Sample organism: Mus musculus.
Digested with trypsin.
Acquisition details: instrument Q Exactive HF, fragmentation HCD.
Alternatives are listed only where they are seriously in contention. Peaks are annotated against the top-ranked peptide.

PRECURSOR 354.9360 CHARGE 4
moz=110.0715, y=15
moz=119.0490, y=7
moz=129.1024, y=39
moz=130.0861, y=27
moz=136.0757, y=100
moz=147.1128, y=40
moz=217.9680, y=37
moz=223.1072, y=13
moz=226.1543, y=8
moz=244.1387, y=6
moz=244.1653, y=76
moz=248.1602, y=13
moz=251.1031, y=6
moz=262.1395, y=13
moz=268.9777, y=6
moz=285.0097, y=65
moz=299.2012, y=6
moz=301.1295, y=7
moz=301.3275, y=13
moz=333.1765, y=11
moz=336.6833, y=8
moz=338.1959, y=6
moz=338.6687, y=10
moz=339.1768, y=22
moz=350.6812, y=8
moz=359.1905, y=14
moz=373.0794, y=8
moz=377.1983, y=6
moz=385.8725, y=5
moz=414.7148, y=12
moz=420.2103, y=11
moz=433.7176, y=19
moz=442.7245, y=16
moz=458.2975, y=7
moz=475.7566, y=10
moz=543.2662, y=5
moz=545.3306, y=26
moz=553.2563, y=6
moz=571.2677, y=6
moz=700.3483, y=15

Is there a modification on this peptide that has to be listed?
No reportable modification.

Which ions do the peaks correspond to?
{"y1": 147.1128, "y2": 262.1395, "y3": 333.1765, "y4": 420.2103, "y7^2+": 359.1905, "b3": 377.1983, "b6": 700.3483, "b6^2+": 350.6812, "b8^2+": 442.7245, "b11^3+": 385.8725, "y1-H2O": 129.1024, "y1-NH3": 130.0861, "b8-H2O^2+": 433.7176, "RS internal": 244.1387, "Imm-H": 110.0715, "Imm-Y": 136.0757}

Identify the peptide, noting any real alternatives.
GYRSVHPSLSADK
Match confidence: 99%

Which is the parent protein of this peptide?
Sorbin and SH3 domain-containing protein 1 (Sorbs1, Q62417), residues 102 to 114.

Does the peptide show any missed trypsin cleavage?
Missed after R3; count 1.